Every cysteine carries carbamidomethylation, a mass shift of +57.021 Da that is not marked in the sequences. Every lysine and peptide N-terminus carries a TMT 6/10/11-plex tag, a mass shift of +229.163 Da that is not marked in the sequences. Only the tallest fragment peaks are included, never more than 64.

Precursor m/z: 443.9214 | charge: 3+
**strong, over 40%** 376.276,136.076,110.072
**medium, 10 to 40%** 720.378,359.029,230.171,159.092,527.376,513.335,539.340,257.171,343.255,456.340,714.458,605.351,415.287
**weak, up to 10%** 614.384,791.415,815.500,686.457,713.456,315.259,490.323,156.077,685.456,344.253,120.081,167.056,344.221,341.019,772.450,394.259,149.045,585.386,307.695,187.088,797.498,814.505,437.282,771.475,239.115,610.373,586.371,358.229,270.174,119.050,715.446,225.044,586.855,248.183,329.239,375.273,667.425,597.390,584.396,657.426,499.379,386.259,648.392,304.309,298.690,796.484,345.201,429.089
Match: IFDDAYK (prob. 98%)
Precursor mass error: +3.1 ppm
Backbone bonds with an ion: 6 of 6
Protein: Vesicle-fusing ATPase (Nsf, Q9QUL6)
Position in protein: 588-594
Protein's organism: Rattus norvegicus
Measured neutral mass: 1328.742 Da
Order taken from the database: none
Matched peaks:
  376.276 y1
  539.340 y2
  270.174 y2++
  610.373 y3
  343.255 b1
  490.323 b2
  605.351 b3
  720.378 b4
  791.415 b5
  315.259 a1
  120.081 Imm-F
  136.076 Imm-Y
  230.171 cleaved tag

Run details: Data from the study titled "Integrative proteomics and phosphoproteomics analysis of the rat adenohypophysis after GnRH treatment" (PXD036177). Sample species: Rattus norvegicus. The sample: material: adenohypophysis; multiplexed conditions: negative control and GnRH (gonadorelin) treated. Peptides were produced with trypsin as the protease. Instrument and fragmentation method: Q Exactive HF, HCD.